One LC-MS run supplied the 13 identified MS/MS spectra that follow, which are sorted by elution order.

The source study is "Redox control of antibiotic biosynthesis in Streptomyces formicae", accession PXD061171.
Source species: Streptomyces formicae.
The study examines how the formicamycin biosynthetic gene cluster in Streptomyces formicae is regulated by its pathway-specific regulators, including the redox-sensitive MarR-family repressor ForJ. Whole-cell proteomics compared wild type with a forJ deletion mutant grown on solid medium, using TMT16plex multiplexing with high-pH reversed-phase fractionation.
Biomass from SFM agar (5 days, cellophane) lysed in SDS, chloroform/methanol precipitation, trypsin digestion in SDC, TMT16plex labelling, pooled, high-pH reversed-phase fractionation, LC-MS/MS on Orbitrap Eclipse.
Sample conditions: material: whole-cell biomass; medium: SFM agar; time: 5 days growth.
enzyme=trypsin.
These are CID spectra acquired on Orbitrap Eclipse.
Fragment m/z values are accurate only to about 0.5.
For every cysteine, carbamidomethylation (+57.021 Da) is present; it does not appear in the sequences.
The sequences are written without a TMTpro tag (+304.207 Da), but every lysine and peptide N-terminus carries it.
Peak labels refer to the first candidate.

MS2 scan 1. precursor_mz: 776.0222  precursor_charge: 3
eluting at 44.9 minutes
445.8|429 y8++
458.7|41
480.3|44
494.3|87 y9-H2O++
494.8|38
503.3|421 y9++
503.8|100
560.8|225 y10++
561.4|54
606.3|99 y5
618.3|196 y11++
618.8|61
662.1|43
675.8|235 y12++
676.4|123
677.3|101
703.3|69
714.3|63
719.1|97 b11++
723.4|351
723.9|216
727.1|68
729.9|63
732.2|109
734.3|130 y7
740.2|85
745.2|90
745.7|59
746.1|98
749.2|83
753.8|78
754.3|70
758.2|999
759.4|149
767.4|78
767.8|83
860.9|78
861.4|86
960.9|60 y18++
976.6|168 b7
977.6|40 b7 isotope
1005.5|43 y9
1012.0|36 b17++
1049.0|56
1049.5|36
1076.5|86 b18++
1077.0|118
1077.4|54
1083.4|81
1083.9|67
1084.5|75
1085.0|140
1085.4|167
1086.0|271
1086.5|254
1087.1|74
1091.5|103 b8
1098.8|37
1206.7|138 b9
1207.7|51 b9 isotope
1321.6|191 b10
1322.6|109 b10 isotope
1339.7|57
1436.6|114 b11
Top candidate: TAEALADDDDDRGAAACER, secure
Taxon: Streptomyces formicae

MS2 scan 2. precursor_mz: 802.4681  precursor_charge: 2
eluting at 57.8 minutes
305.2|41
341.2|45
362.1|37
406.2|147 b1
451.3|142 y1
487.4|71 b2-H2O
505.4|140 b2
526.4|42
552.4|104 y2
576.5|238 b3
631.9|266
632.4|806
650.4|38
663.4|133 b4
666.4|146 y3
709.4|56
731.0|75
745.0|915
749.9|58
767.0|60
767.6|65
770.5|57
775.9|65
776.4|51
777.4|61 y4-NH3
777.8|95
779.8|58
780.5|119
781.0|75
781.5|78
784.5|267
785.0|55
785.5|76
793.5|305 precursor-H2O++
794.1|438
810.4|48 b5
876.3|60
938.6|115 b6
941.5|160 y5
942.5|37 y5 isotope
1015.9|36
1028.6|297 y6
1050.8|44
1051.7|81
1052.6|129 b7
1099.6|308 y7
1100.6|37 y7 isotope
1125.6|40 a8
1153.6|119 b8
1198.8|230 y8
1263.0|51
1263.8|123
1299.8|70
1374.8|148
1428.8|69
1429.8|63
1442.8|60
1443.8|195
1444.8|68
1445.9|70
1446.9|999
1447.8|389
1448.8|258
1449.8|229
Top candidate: TVASFQNTK, secure

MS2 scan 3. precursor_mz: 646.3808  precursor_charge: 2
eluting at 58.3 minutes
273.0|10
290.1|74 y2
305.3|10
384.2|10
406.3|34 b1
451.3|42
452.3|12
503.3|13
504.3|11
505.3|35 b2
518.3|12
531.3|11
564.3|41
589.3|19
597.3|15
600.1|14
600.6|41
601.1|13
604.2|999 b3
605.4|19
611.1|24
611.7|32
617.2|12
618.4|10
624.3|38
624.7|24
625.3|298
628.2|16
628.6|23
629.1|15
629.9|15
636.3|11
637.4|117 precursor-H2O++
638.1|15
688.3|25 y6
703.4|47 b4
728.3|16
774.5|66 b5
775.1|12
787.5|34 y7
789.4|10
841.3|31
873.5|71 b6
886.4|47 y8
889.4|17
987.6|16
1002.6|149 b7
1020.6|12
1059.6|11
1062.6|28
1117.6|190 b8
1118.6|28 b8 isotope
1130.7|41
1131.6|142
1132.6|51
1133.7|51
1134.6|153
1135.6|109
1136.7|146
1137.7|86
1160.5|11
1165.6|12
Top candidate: TVVVAVEDR, secure
Taxon: Streptomyces formicae

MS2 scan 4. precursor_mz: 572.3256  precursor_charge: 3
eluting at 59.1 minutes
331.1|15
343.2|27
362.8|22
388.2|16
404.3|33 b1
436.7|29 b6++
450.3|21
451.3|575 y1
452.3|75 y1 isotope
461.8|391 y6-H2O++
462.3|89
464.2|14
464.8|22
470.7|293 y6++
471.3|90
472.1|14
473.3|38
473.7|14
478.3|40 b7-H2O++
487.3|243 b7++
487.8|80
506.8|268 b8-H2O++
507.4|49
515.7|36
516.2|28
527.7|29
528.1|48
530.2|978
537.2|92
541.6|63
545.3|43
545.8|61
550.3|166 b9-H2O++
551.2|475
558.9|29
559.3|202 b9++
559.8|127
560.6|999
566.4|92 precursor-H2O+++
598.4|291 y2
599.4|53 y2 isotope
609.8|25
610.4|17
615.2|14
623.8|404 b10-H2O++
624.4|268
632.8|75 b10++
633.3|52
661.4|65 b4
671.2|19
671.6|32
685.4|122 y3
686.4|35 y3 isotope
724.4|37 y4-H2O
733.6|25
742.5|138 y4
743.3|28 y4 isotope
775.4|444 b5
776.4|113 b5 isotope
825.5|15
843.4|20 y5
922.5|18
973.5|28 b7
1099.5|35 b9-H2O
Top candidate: VEGANPTGSFK, secure

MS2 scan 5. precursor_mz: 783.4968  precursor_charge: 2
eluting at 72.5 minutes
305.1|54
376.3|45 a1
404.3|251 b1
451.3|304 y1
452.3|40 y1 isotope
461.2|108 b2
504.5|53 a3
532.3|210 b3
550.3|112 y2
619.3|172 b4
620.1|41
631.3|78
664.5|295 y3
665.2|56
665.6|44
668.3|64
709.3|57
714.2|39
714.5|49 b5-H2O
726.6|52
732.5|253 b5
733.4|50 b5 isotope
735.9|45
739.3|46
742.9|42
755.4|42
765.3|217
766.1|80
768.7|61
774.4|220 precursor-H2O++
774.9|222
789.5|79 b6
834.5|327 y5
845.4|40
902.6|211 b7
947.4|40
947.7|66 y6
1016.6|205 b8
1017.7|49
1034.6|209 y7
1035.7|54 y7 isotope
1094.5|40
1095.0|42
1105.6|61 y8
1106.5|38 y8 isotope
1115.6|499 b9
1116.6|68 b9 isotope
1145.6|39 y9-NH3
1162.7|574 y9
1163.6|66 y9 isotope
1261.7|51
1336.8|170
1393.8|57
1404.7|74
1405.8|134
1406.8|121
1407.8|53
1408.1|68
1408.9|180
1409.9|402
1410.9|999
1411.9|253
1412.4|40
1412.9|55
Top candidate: VGASLGLNVK, secure
Taxon: Streptomyces formicae

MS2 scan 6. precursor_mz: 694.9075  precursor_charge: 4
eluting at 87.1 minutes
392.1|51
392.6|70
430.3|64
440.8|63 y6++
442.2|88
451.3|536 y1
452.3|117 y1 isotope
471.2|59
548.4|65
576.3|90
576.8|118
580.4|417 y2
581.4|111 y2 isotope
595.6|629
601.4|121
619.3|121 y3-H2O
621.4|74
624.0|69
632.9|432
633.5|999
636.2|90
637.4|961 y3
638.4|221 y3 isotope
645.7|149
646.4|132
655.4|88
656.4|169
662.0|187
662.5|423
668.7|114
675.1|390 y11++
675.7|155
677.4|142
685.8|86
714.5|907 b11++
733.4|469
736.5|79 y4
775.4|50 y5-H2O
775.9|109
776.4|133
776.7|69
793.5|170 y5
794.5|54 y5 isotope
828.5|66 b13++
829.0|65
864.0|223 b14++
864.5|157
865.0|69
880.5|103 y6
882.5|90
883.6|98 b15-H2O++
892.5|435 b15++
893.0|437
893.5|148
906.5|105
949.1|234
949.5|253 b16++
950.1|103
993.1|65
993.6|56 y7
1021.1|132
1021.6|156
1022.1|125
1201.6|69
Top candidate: EIATLRPTAVADLAGISGVGEK, probable
Taxon: Streptomyces formicae

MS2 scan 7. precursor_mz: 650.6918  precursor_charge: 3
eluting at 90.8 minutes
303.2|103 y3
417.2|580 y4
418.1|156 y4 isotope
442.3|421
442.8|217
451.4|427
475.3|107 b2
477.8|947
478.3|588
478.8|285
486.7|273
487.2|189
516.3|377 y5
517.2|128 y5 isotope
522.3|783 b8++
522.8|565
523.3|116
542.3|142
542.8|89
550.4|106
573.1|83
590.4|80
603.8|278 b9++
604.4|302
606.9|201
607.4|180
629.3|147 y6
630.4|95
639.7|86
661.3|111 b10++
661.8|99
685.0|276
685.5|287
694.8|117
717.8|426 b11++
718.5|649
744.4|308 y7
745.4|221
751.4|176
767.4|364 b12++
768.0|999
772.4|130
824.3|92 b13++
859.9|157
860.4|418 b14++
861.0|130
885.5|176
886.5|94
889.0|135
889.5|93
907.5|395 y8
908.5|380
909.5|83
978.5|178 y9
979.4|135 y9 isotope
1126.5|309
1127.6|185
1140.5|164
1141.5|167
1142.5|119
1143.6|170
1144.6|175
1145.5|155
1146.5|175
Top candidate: AVPDLTAAYDLVNAGR, probable
Taxon: Streptomyces formicae

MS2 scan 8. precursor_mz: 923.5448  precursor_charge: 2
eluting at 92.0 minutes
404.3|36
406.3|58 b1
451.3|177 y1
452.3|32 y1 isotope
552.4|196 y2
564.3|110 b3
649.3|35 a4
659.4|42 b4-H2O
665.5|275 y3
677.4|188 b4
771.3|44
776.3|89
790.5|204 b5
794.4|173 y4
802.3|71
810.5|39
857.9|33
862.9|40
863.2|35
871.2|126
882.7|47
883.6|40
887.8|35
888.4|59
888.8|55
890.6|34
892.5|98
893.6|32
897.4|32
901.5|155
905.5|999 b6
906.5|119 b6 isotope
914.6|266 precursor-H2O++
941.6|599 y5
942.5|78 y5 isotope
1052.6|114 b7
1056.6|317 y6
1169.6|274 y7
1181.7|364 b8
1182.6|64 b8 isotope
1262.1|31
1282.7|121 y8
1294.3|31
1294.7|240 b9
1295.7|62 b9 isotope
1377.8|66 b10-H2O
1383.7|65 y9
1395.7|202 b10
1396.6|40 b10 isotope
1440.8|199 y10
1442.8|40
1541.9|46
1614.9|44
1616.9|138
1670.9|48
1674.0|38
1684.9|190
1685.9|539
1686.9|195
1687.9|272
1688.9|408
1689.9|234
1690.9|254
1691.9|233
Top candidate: TGTLLDFELTK, secure
Taxon: Streptomyces formicae

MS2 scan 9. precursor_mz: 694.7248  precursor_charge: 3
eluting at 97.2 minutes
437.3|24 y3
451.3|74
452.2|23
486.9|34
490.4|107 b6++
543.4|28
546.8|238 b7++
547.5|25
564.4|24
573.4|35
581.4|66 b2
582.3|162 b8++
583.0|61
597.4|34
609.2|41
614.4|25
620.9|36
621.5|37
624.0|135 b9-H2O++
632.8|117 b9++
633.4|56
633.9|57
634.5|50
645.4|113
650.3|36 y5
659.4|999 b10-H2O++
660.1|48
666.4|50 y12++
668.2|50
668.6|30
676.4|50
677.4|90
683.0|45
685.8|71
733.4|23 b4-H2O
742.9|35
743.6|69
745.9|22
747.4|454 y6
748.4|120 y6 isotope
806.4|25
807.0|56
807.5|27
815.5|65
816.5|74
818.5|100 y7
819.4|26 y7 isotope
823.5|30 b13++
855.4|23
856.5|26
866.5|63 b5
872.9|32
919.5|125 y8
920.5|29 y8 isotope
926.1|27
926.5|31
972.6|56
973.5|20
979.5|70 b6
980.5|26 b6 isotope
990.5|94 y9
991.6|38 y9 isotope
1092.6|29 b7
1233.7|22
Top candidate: EFGLDLIATAPNVVYR, secure
Taxon: Streptomyces formicae

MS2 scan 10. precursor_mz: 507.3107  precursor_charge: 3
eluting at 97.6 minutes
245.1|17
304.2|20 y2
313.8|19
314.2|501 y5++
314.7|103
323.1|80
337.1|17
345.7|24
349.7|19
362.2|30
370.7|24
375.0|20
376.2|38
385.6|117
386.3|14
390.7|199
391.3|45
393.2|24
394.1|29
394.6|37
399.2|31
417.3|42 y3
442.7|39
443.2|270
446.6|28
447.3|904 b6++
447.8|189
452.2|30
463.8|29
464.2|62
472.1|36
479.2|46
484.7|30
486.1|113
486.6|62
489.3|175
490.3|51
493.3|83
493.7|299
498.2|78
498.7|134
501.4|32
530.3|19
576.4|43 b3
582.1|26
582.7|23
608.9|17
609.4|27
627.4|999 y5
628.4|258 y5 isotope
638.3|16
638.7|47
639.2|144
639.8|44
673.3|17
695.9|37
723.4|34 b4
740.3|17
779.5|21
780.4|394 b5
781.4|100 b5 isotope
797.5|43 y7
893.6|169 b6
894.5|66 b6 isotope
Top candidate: TLGFGLPLLER, secure

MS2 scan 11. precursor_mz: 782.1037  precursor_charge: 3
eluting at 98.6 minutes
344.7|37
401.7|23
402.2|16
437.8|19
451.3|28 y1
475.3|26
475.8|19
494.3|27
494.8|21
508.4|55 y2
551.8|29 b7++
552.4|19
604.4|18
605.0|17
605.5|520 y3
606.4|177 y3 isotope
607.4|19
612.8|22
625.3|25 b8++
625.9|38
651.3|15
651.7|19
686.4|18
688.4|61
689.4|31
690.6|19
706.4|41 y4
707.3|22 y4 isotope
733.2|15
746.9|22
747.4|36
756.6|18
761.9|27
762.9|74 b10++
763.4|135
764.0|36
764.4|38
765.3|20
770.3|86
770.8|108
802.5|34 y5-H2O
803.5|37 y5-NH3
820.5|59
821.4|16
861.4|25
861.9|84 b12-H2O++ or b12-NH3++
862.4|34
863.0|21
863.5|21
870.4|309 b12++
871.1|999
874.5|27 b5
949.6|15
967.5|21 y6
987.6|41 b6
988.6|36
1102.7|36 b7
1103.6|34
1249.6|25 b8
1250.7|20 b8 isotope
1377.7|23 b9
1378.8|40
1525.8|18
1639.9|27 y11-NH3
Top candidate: AALQWIDFQFNTPGK, secure
Taxon: Streptomyces formicae

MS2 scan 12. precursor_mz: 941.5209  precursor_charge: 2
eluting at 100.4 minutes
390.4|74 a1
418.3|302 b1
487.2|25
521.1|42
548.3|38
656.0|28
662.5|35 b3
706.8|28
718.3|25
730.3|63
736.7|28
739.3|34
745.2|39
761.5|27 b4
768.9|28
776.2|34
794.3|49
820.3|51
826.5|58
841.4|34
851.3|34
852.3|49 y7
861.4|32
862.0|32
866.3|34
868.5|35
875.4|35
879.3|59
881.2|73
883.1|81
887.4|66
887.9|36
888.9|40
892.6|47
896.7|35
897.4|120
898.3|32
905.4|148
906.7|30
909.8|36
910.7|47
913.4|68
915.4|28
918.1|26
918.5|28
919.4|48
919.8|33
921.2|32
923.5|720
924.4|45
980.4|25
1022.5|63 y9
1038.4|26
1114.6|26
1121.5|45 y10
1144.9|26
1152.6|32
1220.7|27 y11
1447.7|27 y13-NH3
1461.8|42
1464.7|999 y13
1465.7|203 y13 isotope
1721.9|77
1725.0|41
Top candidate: IPFVVAVNCFANAR, probable
Taxon: Streptomyces formicae

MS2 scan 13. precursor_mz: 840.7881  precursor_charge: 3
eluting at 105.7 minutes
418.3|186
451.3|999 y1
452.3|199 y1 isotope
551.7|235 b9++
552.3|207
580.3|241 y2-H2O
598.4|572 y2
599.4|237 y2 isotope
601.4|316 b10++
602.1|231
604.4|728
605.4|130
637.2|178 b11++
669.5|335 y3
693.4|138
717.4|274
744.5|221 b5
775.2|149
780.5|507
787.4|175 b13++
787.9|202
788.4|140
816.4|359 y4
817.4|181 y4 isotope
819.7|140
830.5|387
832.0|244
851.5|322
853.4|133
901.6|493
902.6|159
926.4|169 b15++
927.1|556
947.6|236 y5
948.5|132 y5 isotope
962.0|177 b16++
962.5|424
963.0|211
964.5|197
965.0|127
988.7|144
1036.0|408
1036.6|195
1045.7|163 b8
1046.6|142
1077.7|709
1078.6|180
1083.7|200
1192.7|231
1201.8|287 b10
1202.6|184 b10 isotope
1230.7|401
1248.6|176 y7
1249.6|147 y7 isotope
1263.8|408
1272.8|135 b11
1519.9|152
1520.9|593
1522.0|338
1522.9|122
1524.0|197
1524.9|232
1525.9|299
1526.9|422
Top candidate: TGPLASTLGVADWMM[Oxidation]AFK, probable
Taxon: Streptomyces formicae